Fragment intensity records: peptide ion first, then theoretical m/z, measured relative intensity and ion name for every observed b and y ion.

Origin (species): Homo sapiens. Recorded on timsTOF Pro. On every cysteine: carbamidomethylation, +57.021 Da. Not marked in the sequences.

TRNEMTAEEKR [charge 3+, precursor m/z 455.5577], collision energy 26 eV
(316.672, 100) [y5++]
(501.242, 99) [b4+]
(733.384, 95) [y6+]
(632.282, 83) [b5+]
(251.124, 82) [b4++]
(632.336, 82) [y5+]
(303.214, 78) [y2+]
(933.409, 70) [b8+]
(372.199, 69) [b3+]
(632.309, 48) [y10++]
(432.257, 47) [y3+]
(595.777, 36) [b10++]
(554.259, 31) [y9++]
(561.299, 27) [y4+]

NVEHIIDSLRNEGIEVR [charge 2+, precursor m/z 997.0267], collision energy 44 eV
(274.187, 100) [y2+]
(593.304, 78) [b5+]
(573.336, 77) [y5+]
(480.220, 67) [b4+]
(821.415, 61) [b7+]
(403.230, 45) [y3+]
(214.119, 38) [b2+]
(1172.638, 34) [y10+]
(706.388, 17) [b6+]

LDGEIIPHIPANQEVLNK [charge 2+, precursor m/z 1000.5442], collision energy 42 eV
(415.182, 100) [b4+]
(738.403, 86) [b7+]
(528.266, 84) [b5+]
(641.350, 81) [b6+]
(374.240, 75) [y3+]
(473.308, 64) [y4+]
(286.140, 63) [b3+]
(988.546, 60) [b9+]
(602.351, 59) [y5+]
(730.409, 58) [y6+]
(1012.542, 49) [y9+]
(261.156, 27) [y2+]
(1125.626, 16) [y10+]
(844.452, 13) [y7+]
(875.462, 13) [b8+]
(1262.685, 12) [y11+]
(1359.738, 12) [y12+]

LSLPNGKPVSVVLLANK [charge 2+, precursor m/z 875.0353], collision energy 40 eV
(445.277, 100) [y4+]
(332.193, 95) [y3+]
(710.420, 91) [b7+]
(1191.710, 55) [b12+]
(261.156, 44) [y2+]
(1039.651, 36) [y10+]
(993.573, 32) [b10+]
(582.325, 31) [b6+]
(558.361, 26) [y5+]
(1435.863, 14) [y14+]
(657.429, 13) [y6+]
(843.530, 13) [y8+]
(906.541, 13) [b9+]

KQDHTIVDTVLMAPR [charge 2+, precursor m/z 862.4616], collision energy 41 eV
(587.333, 100) [y5+]
(372.188, 62) [b3+]
(1001.545, 60) [y9+]
(1250.674, 58) [b11+]
(509.247, 53) [b4+]
(787.449, 52) [y7+]
(1114.629, 47) [y10+]
(1452.752, 47) [b13+]
(937.474, 44) [b8+]
(686.402, 40) [y6+]
(343.209, 38) [y3+]
(1352.735, 35) [y12+]
(723.378, 31) [b6+]
(1137.590, 26) [b10+]
(272.172, 25) [y2+]
(822.447, 25) [b7+]
(1215.677, 25) [y11+]
(474.249, 24) [y4+]
(610.294, 14) [b5+]
(902.476, 13) [y8+]

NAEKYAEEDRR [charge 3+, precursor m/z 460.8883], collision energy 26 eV
(469.720, 100) [y7++]
(598.289, 41) [y9++]
(331.220, 40) [y2+]
(633.807, 36) [y10++]
(446.247, 32) [y3+]
(288.148, 27) [y4++]
(223.627, 26) [y3++]
(533.767, 26) [y8++]
(388.188, 25) [y6++]
(775.369, 12) [y6+]
(339.166, 10) [b6++]
(575.290, 9) [y4+]
(704.332, 9) [y5+]
(315.130, 4) [b3+]

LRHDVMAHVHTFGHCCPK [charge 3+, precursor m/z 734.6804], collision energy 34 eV
(311.177, 100) [b5++]
(480.745, 94) [b8++]
(752.387, 65) [b6+]
(960.483, 57) [b8+]
(905.376, 46) [y7+]
(1143.482, 35) [y9+]
(522.278, 32) [b4+]
(564.227, 30) [y4+]
(598.809, 30) [b10++]
(1059.552, 30) [b9+]